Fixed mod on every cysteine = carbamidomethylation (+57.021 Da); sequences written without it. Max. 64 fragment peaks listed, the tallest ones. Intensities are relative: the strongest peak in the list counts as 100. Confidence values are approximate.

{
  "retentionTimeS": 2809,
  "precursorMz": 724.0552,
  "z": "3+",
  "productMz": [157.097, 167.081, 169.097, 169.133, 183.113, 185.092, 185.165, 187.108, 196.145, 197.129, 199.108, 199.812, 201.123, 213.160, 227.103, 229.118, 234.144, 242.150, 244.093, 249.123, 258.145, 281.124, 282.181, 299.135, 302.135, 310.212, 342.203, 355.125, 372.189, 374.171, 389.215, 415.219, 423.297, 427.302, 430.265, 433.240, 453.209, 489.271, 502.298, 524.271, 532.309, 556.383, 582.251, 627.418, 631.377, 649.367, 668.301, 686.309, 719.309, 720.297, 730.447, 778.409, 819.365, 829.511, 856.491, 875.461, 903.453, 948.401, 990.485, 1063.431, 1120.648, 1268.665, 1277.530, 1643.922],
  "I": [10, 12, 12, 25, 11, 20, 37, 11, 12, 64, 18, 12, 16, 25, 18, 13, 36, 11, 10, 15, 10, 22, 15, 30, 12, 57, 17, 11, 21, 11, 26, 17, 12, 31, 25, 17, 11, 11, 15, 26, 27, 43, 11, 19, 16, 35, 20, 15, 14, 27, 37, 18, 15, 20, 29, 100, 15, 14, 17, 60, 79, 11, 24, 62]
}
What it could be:
1. LDPSNPPSLEPGHVVVVGAASK: 90%
Share of listed intensity explained: 28%
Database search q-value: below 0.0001
Protein: Adducin related protein (G4V7X9)
Residues: 610-631
Protein's organism: Schistosoma mansoni
Observed mass: 2169.144 Da
Residues the ladder does not order: L1-D2, P3-N5, P6-E10, P11-H13, G18-A20, S21-K22
What each peak is: a2 at 201.123, b2 at 229.118, y2 at 234.144, y6-NH3²⁺ at 258.145, internal PSN-H2O at 281.124, internal PSN at 299.135, y5 at 433.240, internal PPSLE at 524.271, y6 at 532.309, y7 at 631.377, y8 at 730.447, y9 at 829.511, b9-H2O at 903.453, y12 at 1120.648, y17 at 1643.922
Apparently also in the isolation window: QINDEHVEDVDPEFLNQK, charge 3, m/z 723.67; its peaks: b2 at 242.150, y3 at 389.215, y4 at 502.298, y5 at 649.367, y6 at 778.409, y7 at 875.461, y8 at 990.485

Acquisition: Organism: Schistosoma mansoni. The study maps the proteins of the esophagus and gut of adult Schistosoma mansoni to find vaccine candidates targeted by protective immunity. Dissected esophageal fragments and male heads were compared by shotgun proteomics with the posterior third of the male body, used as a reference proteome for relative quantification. Experimental condition: material: esophageal fragment; time: adult, 45 days after mouse infection. Protein cleavage by trypsin.